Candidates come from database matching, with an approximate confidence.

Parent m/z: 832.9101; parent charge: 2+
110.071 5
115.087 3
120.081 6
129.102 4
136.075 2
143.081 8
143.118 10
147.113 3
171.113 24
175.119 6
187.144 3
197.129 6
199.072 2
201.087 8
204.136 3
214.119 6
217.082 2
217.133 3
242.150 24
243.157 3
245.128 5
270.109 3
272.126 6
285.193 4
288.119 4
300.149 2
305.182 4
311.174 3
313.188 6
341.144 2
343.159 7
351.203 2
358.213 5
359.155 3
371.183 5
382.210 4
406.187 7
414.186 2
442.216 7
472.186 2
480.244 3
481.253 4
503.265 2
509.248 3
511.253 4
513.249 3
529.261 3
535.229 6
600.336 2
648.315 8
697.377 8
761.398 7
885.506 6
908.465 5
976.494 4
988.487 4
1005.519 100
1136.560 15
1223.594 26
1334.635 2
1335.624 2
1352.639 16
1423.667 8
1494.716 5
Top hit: VAAAESMPFLLEC(+57.02)AR
Confidence: 99%
Lower-ranked matches: none
Calculated mass: 1663.8062 Da; Precursor error: -0.3 ppm; Explained intensity: 80%; Backbone bonds with an ion: 12 of 14; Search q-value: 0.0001; Neutral mass: 1663.806 Da; Order not shown by the fragments: V1-A2, C13-A14
Assignments: 1005.519 y8 | 1223.594 y10 | 171.113 b2 | 242.150 b3 | 1352.639 y11 | 1136.560 y9 | 143.118 a2 | 1423.667 y12 | 143.081 int. AA | 648.315 y5 | 201.087 int. AE | 761.398 y6 | 343.159 int. AAAE | 406.187 y3 | 535.229 y4 | 175.119 y1 | 214.119 int. AAA | 120.081 F immonium | 313.188 b4 | 272.126 int. AAE | 908.465 y7 | 358.213 int. PFL | 245.128 int. PF | 1494.716 y13 | 988.487 y8-NH3 | 285.193 a4 | 288.119 int. AES | 511.253 b6-H2O | 270.109 int. AES-H2O | 529.261 b6 | 217.133 int. PF-CO | 359.155 int. AAES | 115.087 int. AA-CO | 503.265 y8^2 | 600.336 int. PFLLE | 1334.635 y11-H2O | 199.072 int. ES-H2O | 217.082 int. ES

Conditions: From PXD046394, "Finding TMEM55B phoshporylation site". Material from Homo sapiens was analysed. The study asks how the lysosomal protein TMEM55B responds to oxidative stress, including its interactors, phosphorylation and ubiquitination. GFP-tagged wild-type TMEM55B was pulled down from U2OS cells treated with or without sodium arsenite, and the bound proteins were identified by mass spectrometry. The sample: strain: U2OS; material: cells; genotype: TMEM55B wild type-GFP expression (adenovirus); extract: GFP pull-down, gel band, chymotrypsin digest. Acquisition details: instrument Orbitrap Fusion Lumos, fragmentation HCD.